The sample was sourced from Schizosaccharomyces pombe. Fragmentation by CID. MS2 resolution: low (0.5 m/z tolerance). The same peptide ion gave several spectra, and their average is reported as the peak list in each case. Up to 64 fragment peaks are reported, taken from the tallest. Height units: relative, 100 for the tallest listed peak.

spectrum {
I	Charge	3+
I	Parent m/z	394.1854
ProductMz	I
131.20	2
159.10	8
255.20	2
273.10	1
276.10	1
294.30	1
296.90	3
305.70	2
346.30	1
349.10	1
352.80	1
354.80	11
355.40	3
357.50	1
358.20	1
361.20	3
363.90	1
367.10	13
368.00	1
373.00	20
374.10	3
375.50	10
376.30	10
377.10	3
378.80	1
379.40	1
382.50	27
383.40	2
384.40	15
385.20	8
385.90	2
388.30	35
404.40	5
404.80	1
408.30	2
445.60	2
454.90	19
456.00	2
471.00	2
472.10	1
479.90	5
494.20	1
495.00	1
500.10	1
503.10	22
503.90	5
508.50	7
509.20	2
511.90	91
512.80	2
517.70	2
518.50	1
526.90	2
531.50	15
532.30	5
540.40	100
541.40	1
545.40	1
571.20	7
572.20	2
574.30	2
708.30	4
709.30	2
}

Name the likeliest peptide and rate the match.
TGNTVHYNM[Oxidation]K
Match probability: 0.99

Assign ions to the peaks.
{"y9++": 540.40, "y8++": 511.90, "precursor-H2O+++": 388.30, "y8-H2O++ or y8-NH3++": 503.10, "y7++": 454.90, "y9-H2O++": 531.50, "y5++": 354.80, "b2": 159.10, "y4": 571.20, "y6++": 404.40, "y5": 708.30, "b3-H2O": 255.20, "a2": 131.20, "b6++": 305.70, "y4 13C": 572.20, "y5 13C": 709.30}

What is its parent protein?
Large ribosomal subunit protein eL39 (rpl39, P05767), residues 31 to 40.

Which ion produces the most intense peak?
m/z 540.40 is labelled y9++, which refers to the last 9 residues (GNTVHYNMK), charge 2+.